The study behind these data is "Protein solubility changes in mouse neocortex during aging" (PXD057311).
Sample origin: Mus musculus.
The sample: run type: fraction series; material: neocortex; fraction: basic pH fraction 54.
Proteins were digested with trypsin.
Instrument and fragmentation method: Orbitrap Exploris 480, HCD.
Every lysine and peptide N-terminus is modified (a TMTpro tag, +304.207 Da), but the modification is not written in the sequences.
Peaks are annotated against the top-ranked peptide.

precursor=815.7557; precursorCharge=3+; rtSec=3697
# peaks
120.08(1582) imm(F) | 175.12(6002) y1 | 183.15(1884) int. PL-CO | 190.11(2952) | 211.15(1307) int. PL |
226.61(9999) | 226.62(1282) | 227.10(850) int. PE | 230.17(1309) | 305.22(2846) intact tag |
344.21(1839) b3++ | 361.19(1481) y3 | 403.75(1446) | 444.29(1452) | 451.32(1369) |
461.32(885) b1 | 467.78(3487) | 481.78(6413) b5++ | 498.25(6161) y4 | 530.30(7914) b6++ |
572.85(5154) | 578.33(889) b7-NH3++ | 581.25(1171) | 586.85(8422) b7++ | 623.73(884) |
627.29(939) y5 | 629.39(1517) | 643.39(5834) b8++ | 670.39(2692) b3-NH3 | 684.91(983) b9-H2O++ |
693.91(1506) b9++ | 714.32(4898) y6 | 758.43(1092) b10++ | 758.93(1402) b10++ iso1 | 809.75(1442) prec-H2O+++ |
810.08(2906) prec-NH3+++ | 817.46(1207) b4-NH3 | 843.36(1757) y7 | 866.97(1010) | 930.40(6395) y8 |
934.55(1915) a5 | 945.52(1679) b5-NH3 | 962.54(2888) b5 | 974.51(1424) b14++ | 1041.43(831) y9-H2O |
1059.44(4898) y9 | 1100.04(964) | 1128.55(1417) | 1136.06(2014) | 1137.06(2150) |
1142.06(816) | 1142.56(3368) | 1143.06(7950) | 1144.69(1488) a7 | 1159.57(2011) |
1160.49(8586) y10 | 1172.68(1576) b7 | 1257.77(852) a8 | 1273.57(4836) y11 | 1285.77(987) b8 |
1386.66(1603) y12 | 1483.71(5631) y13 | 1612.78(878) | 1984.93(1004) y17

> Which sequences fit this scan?
RPEFQPLLTESESEHGER
Certainty: firm, 99%

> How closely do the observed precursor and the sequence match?
That is an error of +8.0 ppm, since the calculated m/z is 815.7492.

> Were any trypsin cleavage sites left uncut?
No missed cleavages.

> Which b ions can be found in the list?
b1, b3, b5, b6, b7, b8, b9, b10 and b14.

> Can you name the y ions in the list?
y1, y3, y4, y5, y6, y7, y8, y9, y10, y11, y12, y13 and y17.